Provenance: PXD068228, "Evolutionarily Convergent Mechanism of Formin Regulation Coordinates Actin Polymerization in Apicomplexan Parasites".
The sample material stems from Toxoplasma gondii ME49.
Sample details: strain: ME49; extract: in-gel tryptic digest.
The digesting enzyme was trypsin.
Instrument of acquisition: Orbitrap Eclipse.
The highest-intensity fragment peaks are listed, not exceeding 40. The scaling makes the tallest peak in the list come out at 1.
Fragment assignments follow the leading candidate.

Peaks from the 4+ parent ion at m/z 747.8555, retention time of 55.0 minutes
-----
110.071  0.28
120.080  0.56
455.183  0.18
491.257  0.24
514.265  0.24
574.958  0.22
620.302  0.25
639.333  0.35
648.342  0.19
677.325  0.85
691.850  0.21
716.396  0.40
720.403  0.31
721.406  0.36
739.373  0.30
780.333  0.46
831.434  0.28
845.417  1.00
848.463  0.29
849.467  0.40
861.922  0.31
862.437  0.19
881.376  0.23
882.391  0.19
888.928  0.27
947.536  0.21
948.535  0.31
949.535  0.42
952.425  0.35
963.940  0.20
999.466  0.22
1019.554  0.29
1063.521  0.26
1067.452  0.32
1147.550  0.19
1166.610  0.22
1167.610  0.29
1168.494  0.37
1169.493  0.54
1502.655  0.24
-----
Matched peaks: y4 = 491.26 | y5 = 620.30 | y6 = 780.33 | y7 = 881.38 | y8 = 952.43 | y9 = 1067.45 | y10 = 1168.49 | b4 = 514.27 | b5 = 677.33 | b7 = 845.42 | b9 = 1063.52 | b10-NH3 = 1147.55 | b12-H2O++ = 691.85 | imm H = 110.07 | imm F = 120.08
Peptide candidates:
  RLDEYPAFATVHSPHVTDATC[+57.0215]ESTQR (confidence 90%)
Molecular formula: C127H194N38O44S | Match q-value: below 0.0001 | From protein: RNA recognition motif 2 protein (TGME49_313910, S8EXT8) | Observed mass: 2987.393 Da | Residues the ladder does not order: R1-E4, P6-A7, F8-A9, T10-V16, S23-R26